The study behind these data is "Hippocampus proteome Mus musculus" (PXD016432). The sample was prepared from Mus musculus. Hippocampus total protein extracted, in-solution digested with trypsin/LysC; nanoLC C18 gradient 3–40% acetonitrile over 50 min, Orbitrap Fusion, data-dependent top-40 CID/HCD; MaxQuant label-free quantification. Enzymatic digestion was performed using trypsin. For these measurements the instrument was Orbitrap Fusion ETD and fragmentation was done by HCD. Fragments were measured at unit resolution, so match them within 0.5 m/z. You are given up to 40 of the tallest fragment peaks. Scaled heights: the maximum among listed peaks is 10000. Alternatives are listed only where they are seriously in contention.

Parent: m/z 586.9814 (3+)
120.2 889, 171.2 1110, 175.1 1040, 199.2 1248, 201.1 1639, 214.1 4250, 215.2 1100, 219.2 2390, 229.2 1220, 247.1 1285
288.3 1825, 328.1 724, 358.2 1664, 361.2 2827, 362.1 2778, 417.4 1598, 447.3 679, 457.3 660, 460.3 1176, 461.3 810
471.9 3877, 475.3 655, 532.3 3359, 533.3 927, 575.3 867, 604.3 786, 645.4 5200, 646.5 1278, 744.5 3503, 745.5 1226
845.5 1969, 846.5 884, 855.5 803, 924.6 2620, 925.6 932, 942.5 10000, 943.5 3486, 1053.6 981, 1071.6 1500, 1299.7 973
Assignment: [+43.0058]-AVFVDLEPTVIDEIR, 0.85
Modifications: carbamylation on the N-terminus; Molecular formula: C79H127N19O26; Calculated monoisotopic mass: 1757.9200 Da; Mass error: +1.4 ppm; Explained intensity: 75%; Protein: Tubulin alpha-4A chain (Tuba4a, P68368); Residues: 65-79; Protein's organism: Mus musculus; Precursor neutral mass: 1757.922 Da
Fragment ions:
immonium F	120.2
y(1)	175.1
b(2)	214.1
y(2)	288.3
b(3)	361.2
y(3)	417.4
b(4)	460.3
y(8)(2+)	471.9
y(4)	532.3
y(4)+i	533.3
b(5)	575.3
y(5)	645.4
y(5)+i	646.5
y(6)	744.5
y(6)+i	745.5
y(7)	845.5
y(7)+i	846.5
y(8)-H2O	924.6
y(8)-H2O+i	925.6
y(8)	942.5
y(8)+i	943.5
y(9)-H2O	1053.6
y(9)	1071.6
y(11)	1299.7